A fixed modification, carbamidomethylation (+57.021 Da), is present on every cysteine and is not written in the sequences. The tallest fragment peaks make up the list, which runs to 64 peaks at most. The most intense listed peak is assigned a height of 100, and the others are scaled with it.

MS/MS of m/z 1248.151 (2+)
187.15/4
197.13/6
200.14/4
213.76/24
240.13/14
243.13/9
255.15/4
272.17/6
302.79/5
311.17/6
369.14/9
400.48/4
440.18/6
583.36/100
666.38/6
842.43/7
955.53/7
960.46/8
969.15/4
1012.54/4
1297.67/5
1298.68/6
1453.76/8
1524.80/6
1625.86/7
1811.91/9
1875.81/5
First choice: ELITNIGETAGVVQDIGSDPTLPR [90%]
PTMs: none
Intensity explained: 63%
Protein match: DNA-directed RNA polymerase II subunit RPB9 (RPB9, P27999)
Location: 47-70
Organism: Saccharomyces cerevisiae
Neutral mass: 2494.287 Da
Specificity: one end was not made by the enzyme
Explained peaks: 583.36 -> y5; 243.13 -> b2; 1811.91 -> y18; 1453.76 -> y14; 842.43 -> y8; 1625.86 -> y16; 955.53 -> y9; 272.17 -> y2; 666.38 -> b6-H2O; 1524.80 -> y15; 1298.68 -> y12+i; 1297.67 -> y12; 255.15 -> y2-NH3

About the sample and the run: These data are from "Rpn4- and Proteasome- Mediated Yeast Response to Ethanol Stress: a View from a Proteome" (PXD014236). The biological source of the sample is Saccharomyces cerevisiae. Experimental condition: medium: YPD. Cleaved with trypsin. Run on Q Exactive HF.